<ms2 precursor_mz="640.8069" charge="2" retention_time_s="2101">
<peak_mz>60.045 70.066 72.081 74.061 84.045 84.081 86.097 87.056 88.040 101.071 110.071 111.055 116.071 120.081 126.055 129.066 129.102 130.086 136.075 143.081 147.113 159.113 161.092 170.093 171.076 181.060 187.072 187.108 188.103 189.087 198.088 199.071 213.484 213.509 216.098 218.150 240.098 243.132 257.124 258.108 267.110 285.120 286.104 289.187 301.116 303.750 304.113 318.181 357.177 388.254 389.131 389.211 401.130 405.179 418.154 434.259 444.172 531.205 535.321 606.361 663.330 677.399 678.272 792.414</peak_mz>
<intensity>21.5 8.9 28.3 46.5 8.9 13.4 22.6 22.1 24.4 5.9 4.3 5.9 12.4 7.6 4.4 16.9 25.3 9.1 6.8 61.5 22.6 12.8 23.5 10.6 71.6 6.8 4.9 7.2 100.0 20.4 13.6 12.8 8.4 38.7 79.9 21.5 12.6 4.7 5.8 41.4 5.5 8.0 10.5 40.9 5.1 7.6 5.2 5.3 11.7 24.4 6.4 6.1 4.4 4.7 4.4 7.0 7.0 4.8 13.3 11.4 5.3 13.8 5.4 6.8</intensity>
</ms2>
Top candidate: NTSDADAAFVAAK
Confidence: high
Close rivals: none found
Modifications: none; Mass error: -4.1 ppm; Matched intensity: 75%; Species: Fructobacillus tropaeoli
Interpreted peaks: 60.045 is immonium S, 72.081 is immonium V, 74.061 is immonium T, 84.081 is immonium K-NH3, 87.056 is a1, 88.040 is immonium D, 120.081 is immonium F, 129.102 is y1-H2O, 130.086 is y1-NH3, 143.081 is int. AA, 147.113 is y1, 161.092 is int. TS-CO, 171.076 is int. TS-H2O, 187.072 is int. DA, 188.103 is a2, 189.087 is int. TS, 198.088 is b2-H2O, 199.071 is b2-NH3, 216.098 is b2, 218.150 is y2, 258.108 is int. ADA, 285.120 is b3-H2O, 286.104 is b3-NH3, 289.187 is y3, 304.113 is int. TSD, 318.181 is int. AFV, 388.254 is y4, 389.131 is int. SDAD, 401.130 is b4-NH3, 405.179 is int. DAAF, 418.154 is b4, 535.321 is y5, 606.361 is y6, 677.399 is y7

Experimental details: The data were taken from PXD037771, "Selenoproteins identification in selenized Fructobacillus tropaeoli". Biological source: Fructobacillus tropaeoli. The sample: strain: CRL 2034; material: cell-free extract; medium: MRSf; time: 24 h growth; extract: size-exclusion chromatography selenium peak fraction, trypsin digest. Digestion enzyme: trypsin. Measured on Q Exactive HF (HCD).